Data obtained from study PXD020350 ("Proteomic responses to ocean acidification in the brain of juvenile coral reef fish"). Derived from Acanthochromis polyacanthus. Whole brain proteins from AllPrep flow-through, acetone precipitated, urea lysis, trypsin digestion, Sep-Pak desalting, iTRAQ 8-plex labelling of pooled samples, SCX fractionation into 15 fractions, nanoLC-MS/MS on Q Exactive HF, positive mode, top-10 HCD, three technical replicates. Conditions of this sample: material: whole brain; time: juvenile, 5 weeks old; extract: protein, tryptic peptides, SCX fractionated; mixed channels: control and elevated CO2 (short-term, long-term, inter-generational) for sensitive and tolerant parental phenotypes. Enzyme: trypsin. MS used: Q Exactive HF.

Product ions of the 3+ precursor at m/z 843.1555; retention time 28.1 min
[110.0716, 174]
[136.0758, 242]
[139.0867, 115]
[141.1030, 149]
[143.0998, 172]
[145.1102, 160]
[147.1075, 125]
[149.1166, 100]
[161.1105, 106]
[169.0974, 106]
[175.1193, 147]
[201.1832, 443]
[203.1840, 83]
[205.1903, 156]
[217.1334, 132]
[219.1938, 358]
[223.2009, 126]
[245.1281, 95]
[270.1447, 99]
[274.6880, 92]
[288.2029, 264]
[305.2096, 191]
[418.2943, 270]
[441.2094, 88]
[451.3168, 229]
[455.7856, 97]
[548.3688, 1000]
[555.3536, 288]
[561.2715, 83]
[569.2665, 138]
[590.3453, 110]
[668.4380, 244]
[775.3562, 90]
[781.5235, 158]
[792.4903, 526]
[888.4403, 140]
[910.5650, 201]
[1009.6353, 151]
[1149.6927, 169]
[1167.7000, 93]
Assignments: 110.0716 (immonium H), 141.1030 (int(PA-CO)), 169.0974 (int(PA)), 217.1334 (int(PF-CO)), 245.1281 (int(PF)), 270.1447 (int(TPA)), 274.6880 (y2^2), 305.2096 (cleaved tag), 418.2943 (b1), 441.2094 (int(PATGN)), 451.3168 (y1), 455.7856 (b5^2), 548.3688 (y2), 555.3536 (b2), 569.2665 (int(PATGNQ)), 668.4380 (b3), 781.5235 (b4), 792.4903 (y4), 910.5650 (b5), 1009.6353 (b6), 1149.6927 (b8-H2O), 1167.7000 (b8)
First choice: [iTRAQ8plex]-LHIIEVGTPATGNQPFPK[iTRAQ8plex]
Confidence: firm
Elemental formula: C102[13C]14H187N29[15N]2O31
Calculated mass: 2526.4420 Da
Share of listed intensity explained: 61%
Observed mass: 2526.445 Da
Residues the ladder does not order: G7-T8, P9-Q14, P15-F16